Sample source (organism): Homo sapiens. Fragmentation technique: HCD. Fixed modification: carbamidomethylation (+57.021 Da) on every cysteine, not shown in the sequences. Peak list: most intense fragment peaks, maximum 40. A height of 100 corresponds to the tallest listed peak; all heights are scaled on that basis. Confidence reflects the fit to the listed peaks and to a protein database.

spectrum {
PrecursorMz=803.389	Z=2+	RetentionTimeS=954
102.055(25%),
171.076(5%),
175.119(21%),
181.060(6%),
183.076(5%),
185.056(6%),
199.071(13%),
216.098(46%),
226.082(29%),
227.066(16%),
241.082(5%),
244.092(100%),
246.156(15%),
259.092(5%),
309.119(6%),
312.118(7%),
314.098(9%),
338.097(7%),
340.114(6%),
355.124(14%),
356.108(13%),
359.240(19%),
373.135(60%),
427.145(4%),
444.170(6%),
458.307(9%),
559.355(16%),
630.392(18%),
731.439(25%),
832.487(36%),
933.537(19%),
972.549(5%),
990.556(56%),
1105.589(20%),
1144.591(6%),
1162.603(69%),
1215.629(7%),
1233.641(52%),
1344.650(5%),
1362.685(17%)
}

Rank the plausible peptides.
NEEAGDGTTTATVLAR (confidence 0.99)

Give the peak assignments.
imm(E) 102.06
y1 175.12
a2 216.10
b2-H2O 226.08
b2-NH3 227.07
int. EE-H2O 241.08
b2 244.09
y2 246.16
int. EE 259.09
b3-H2O 355.12
b3-NH3 356.11
y3 359.24
b3 373.14
b4-NH3 427.15
b4 444.17
y4 458.31
y5 559.36
y6 630.39
y7 731.44
y8 832.49
y9 933.54
y10-H2O 972.55
y10 990.56
y11 1105.59
y12-H2O 1144.59
y12 1162.60
y13-H2O 1215.63
y13 1233.64
y14 1362.69

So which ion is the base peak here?
That's b2 at m/z 244.092, in other words the first 2 residues (NE), charge 1+.

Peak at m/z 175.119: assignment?
The m/z 175.119 peak is y1, meaning the last residue (R), charge 1+.

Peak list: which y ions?
y1, y2, y3, y4, y5, y6, y7, y8, y9, y10, y11, y12, y13 and y14.